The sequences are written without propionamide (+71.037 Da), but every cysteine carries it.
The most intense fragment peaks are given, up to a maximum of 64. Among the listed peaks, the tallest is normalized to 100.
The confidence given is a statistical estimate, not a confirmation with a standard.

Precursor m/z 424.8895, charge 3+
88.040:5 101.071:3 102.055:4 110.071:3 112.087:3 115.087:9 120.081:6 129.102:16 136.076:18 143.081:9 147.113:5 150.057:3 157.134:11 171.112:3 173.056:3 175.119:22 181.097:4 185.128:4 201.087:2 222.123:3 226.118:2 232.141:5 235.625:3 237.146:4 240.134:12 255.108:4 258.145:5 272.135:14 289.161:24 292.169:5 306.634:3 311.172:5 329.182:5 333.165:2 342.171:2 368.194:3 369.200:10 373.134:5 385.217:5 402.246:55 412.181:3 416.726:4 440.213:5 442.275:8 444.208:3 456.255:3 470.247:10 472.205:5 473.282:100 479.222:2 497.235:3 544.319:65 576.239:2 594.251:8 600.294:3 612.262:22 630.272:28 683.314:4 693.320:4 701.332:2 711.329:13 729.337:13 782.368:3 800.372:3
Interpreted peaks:
- 175.119: y1+
- 289.161: y2+
- 402.246: y3+
- 473.282: y4+
- 237.146: y4++
- 544.319: y5+
- 258.145: b2+
- 329.182: b3+
- 630.272: b6+
- 729.337: b7+
- 800.372: b8+
- 272.135: y2-NH3+
- 385.217: y3-NH3+
- 456.255: y4-NH3+
- 240.134: b2-H2O+
- 311.172: b3-H2O+
- 440.213: b4-H2O+
- 497.235: b5-H2O+
- 612.262: b6-H2O+
- 306.634: b6-H2O++
- 711.329: b7-H2O+
- 782.368: b8-H2O+
- 102.055: a1+
- 115.087: internal AA-CO
- 143.081: internal AA
- 157.134: internal AL-CO
- 171.112: internal VA
- 173.056: internal GD
- 185.128: internal AL
- 201.087: internal AE
- 373.134: internal AEGD
- 88.040: D immonium
- 112.087: R-NH3 immonium
Suggested sequence: EKAEGDVAALNR
Posterior probability: 99%
Alternatives: -
Monoisotopic mass: 1271.6470 Da
Intensity explained: 75%
Cleavages seen: 8 of 11
Neutral mass: 1271.647 Da
Order not shown by the fragments: E1-K2, E4-D6

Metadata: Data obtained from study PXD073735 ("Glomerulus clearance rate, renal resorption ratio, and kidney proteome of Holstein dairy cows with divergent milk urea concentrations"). Taxonomy: Bos taurus. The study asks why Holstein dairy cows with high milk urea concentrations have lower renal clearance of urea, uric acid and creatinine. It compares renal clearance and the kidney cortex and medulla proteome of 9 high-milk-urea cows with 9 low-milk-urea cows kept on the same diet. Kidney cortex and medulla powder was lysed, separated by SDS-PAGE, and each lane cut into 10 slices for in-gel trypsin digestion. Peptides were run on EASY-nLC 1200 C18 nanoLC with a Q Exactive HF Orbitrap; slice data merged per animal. Recorded for this sample: strain: German Holstein; material: kidney cortex and medulla; medium: total mixed ration, 15% crude protein. Proteins were cut into peptides with trypsin. The instrument in this experiment was Q Exactive HF.